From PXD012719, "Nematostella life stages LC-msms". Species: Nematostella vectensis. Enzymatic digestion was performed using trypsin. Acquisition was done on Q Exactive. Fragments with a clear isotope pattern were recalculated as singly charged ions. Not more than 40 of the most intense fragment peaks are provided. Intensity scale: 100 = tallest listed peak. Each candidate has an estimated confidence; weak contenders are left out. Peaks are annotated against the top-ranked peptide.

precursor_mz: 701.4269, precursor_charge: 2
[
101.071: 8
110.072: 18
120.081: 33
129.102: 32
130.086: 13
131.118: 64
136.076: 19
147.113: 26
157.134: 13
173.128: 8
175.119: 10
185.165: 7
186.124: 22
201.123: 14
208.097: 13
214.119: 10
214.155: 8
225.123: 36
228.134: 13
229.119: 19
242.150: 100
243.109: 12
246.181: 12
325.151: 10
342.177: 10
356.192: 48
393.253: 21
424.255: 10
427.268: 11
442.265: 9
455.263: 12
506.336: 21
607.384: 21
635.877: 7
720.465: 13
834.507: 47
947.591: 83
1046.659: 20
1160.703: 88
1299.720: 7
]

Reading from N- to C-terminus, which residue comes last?
The residue is lysine (K).

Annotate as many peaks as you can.
147.11 y1; 246.18 y2; 393.25 y3; 506.34 y4; 607.38 y5; 720.47 y6; 834.51 y7; 947.59 y8; 1046.66 y9; 1160.70 y10; 242.15 b2; 356.19 b3; 455.26 b4; 129.10 y1-H2O; 130.09 y1-NH3; 635.88 y11-H2O²⁺; 225.12 b2-NH3; 214.16 a2; 427.27 a4; 186.12 int NV-CO; 214.12 int NV; 228.13 int LN; 243.11 int QN; 342.18 int QNV; 442.27 int LNLT; 101.07 imm. Q; 120.08 imm. F

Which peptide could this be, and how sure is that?
1. LQNVLNLTLFVK: 99%